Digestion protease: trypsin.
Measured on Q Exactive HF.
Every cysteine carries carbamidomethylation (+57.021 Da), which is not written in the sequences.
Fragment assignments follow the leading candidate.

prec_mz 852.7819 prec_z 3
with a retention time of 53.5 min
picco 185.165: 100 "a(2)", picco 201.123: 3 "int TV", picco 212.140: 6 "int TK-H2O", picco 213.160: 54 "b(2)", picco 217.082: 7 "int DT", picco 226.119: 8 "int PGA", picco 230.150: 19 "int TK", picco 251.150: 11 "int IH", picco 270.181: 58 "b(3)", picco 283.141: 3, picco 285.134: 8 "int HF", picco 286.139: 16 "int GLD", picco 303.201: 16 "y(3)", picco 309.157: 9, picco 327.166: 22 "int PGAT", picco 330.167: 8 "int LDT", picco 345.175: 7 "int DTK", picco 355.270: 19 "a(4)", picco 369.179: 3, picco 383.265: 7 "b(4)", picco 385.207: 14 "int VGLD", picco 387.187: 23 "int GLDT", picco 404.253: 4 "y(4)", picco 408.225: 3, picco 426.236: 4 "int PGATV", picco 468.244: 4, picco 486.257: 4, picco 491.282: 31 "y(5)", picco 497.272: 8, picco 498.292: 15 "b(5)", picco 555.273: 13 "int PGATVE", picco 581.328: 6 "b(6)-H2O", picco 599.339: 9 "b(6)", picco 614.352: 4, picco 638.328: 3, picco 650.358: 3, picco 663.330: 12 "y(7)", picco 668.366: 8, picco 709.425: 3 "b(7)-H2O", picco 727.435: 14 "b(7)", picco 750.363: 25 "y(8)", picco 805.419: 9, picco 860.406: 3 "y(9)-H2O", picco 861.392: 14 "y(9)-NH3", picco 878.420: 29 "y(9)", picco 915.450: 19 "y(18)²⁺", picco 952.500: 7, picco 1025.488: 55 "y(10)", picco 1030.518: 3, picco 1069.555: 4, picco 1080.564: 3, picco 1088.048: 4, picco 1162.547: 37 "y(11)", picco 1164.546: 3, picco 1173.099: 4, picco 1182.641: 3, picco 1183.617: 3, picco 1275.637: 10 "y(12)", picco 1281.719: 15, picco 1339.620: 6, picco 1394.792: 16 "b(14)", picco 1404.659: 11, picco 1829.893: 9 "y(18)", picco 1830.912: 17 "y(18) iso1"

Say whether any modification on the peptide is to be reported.
No modifications to list.

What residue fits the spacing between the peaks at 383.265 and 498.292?
The spacing comes out at 115.027. That corresponds to aspartate (D), residue mass 115.027.

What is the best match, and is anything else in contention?
IVGLDTKPGATVEIHFQSGDSTGVK (confidence 99%)